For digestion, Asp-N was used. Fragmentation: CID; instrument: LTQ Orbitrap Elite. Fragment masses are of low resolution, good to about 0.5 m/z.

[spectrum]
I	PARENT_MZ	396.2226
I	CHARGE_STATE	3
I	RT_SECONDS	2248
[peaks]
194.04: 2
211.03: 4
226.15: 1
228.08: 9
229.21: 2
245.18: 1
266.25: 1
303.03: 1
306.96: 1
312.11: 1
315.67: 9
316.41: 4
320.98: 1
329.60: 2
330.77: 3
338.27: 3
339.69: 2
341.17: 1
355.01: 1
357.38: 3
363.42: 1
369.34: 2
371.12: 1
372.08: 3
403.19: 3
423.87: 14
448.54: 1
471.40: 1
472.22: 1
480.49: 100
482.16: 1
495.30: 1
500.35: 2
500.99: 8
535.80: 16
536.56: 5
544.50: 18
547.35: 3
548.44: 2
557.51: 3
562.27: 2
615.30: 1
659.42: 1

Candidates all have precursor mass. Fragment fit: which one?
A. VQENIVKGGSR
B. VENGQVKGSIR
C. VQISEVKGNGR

C fits best.

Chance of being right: 0.99
Marked peaks:
y9²⁺	480.49
y10²⁺	544.50
y8²⁺	423.87
y6²⁺	315.67
b2	228.08
y4	403.19